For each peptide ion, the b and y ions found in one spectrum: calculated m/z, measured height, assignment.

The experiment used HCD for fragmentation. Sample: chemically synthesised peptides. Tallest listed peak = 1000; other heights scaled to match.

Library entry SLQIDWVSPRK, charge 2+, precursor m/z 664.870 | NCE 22
- 201.123 ... 250 = b2
- 329.182 ... 750 = b3
- 400.267 ... 250 = y3
- 487.299 ... 750 = y4
- 557.293 ... 250 = b5
- 564.812 ... 1000 = y9++
- 586.367 ... 500 = y5
- 772.446 ... 500 = y6
- 887.473 ... 750 = y7
- 1000.557 ... 500 = y8

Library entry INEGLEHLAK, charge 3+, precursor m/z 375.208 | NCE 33
- 147.113 ... 1000 = y1
- 218.150 ... 971 = y2
- 228.134 ... 265 = b2
- 234.650 ... 118 = y4++
- 299.171 ... 88 = y5++
- 331.234 ... 750 = y3
- 355.713 ... 162 = y6++
- 357.177 ... 147 = b3
- 384.224 ... 368 = y7++
- 414.198 ... 44 = b4
- 448.745 ... 29 = y8++
- 453.738 ... 206 = b8++
- 468.293 ... 809 = y4
- 489.256 ... 191 = b9++
- 597.336 ... 750 = y5
- 710.420 ... 191 = y6
- 767.441 ... 941 = y7
- 793.384 ... 29 = b7
- 896.484 ... 74 = y8
- 906.468 ... 177 = b8

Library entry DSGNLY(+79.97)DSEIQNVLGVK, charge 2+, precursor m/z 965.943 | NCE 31
- 147.113 ... 630 = y1
- 203.066 ... 180 = b2
- 303.203 ... 1000 = y3
- 374.131 ... 750 = b4
- 416.287 ... 820 = y4
- 487.215 ... 570 = b5
- 515.355 ... 320 = y5
- 629.398 ... 560 = y6
- 730.244 ... 120 = b6
- 757.457 ... 760 = y7
- 870.541 ... 580 = y8
- 999.583 ... 410 = y9
- 1061.346 ... 130 = b9
- 1086.615 ... 760 = y10
- 1201.642 ... 1000 = y11
- 1444.672 ... 710 = y12

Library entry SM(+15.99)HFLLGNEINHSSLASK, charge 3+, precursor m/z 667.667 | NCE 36
- 147.113 ... 770 = y1
- 234.145 ... 1000 = y2
- 235.075 ... 190 = b2
- 305.182 ... 500 = y3
- 365.198 ... 250 = y7++
- 372.134 ... 570 = b3
- 418.266 ... 150 = y4
- 422.220 ... 160 = y8++
- 478.762 ... 60 = y9++
- 505.298 ... 360 = y5
- 519.202 ... 550 = b4
- 523.242 ... 80 = b9++
- 543.283 ... 40 = y10++
- 579.784 ... 40 = b10++
- 592.330 ... 740 = y6
- 600.304 ... 50 = y11++
- 628.815 ... 250 = y12++
- 632.286 ... 500 = b5
- 685.357 ... 260 = y13++
- 729.389 ... 570 = y7
- 741.899 ... 160 = y14++
- 745.370 ... 250 = b6
- 792.367 ... 50 = b14++
- 802.392 ... 100 = b7
- 815.433 ... 160 = y15++
- 843.432 ... 730 = y8
- 883.963 ... 60 = y16++
- 916.435 ... 180 = b8
- 956.516 ... 260 = y9
- 1045.477 ... 150 = b9
- 1085.559 ... 90 = y10
- 1158.561 ... 40 = b10
- 1256.623 ... 230 = y12
- 1369.707 ... 80 = y13
- 1482.791 ... 60 = y14

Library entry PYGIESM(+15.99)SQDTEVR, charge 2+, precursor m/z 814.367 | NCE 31
- 175.119 ... 240 = y1
- 261.123 ... 410 = b2
- 274.187 ... 310 = y2
- 318.145 ... 1000 = b3
- 403.230 ... 580 = y3
- 431.229 ... 240 = b4
- 491.219 ... 10 = y8++
- 504.278 ... 340 = y4
- 534.735 ... 20 = y9++
- 560.271 ... 190 = b5
- 599.256 ... 20 = y10++
- 619.305 ... 140 = y5
- 647.304 ... 50 = b6
- 684.309 ... 30 = y12++
- 747.363 ... 130 = y6
- 765.841 ... 60 = y13++
- 794.339 ... 30 = b7
- 834.395 ... 380 = y7
- 981.431 ... 100 = y8
- 1068.463 ... 410 = y9
- 1124.456 ... 30 = b10
- 1197.505 ... 440 = y10
- 1310.589 ... 40 = y11
- 1367.611 ... 320 = y12
- 1530.674 ... 70 = y13

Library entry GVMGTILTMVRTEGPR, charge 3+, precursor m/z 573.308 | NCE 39
- 157.097 ... 210 = b2
- 175.119 ... 270 = y1
- 329.193 ... 410 = y3
- 345.159 ... 30 = b4
- 473.250 ... 70 = y8++
- 523.774 ... 230 = y9++
- 559.283 ... 100 = y5
- 580.316 ... 530 = y10++
- 636.858 ... 320 = y11++
- 687.382 ... 280 = y12++
- 715.893 ... 1000 = y13++
- 772.402 ... 170 = b15++
- 773.423 ... 90 = b8
- 781.413 ... 790 = y14++
- 1003.531 ... 40 = b10
- 1046.541 ... 50 = y9
- 1159.633 ... 30 = b11

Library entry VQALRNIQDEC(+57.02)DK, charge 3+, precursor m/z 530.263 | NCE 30
- 147.113 ... 50 = y1
- 228.134 ... 130 = b2
- 262.140 ... 30 = y2
- 299.171 ... 20 = b3
- 422.170 ... 40 = y3
- 551.213 ... 60 = y4
- 568.357 ... 20 = b5
- 589.267 ... 30 = y9++
- 645.809 ... 100 = y10++
- 664.325 ... 40 = b11++
- 666.240 ... 70 = y5
- 681.328 ... 1000 = y11++
- 745.357 ... 290 = y12++
- 794.299 ... 40 = y6